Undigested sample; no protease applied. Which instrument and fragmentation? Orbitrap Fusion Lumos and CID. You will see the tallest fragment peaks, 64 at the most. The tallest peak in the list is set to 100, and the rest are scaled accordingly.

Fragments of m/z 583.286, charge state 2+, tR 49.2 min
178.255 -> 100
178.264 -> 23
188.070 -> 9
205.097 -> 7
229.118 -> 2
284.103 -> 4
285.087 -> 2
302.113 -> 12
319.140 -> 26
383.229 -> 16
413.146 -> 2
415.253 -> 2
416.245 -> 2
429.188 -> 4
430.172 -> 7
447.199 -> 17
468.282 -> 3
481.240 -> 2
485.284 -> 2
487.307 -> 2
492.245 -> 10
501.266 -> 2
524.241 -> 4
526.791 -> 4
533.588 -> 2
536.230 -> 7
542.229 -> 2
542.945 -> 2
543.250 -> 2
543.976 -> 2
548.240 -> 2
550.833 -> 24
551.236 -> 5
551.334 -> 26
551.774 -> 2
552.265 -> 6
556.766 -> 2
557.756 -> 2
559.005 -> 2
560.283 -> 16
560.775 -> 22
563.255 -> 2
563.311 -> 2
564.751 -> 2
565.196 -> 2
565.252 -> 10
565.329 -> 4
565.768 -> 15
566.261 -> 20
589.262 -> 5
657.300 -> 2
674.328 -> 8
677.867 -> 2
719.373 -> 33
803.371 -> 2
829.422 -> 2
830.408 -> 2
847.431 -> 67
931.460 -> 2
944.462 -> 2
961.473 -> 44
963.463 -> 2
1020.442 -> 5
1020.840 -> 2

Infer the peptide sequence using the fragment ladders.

The precursor m/z of 583.286 at charge 2+ translates to a neutral mass of 1164.557 Da.

We read the y series from the C-terminus, starting from water plus a proton (19.018):
y1 205.097: +186.079 = W
y2 319.140: +114.043 = N
y3 447.199: +128.059 = Q
y4 560.283: +113.084 = L/I
y5 674.328: +114.045 = N
y6 803.371: +129.043 = E
Final y -> MH+: 362.19 = a gap (residues unknown)

b ions: N-terminus first, starting mass one proton (1.007):
b 492.245: +491.238 = a gap (residues unknown)
b 719.373: +227.128 = a mass that would fit A + R, or L/I + N, or Q + V
b 847.431: +128.058 = Q
b 961.473: +114.042 = N
Remainder from the last b ion to MH+ minus water: 186.08 = W

The steps fix (362.19 Da)ENLQNW, where a mass stands for residues that they leave open. Leu and Ile weigh the same, so both are written L.

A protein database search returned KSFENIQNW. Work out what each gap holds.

The gap of 362.19 is KSF, calculated 362.195.
The peptide's calculated mass is 1164.556 Da.

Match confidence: 0.99
Peak identities:
205.097  y1
302.113  y2-NH3
319.140  y2
429.188  y3-H2O
430.172  y3-NH3
447.199  y3
481.240  b8++
492.245  b4
560.283  y4
589.262  b5-NH3
657.300  y5-NH3
674.328  y5
719.373  b6
803.371  y6
829.422  b7-H2O
830.408  b7-NH3
847.431  b7
961.473  b8
1020.442  y8-NH3